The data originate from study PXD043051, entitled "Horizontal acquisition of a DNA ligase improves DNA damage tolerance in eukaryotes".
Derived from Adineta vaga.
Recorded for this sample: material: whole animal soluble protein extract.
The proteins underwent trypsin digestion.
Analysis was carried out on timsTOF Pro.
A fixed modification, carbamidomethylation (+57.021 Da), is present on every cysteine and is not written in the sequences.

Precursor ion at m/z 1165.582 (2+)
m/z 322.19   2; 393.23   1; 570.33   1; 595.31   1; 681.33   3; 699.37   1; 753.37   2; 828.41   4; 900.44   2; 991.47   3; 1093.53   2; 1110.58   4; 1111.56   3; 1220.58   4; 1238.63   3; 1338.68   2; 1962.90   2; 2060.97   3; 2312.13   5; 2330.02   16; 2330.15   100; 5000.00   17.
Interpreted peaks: 322.19 y2; 393.23 y3; 595.31 y5; 753.37 y7; 900.44 y8; 1110.58 y10; 1238.63 y12; 2060.97 y20; 570.33 b7; 699.37 b8; 828.41 b9; 991.47 b10; 1220.58 b13; 2330.15 prec
Best candidate: IGVVGGSEEYTGAPIFASMAAFR
Confidence: near certain
Other contenders: none
Share of listed intensity explained: 73%
Observed mass: 2329.149 Da
Residues whose order the peaks leave open: I1-V3, V4-S7, G12-A13, P14-I15, A17-S18, M19-A20, F22-R23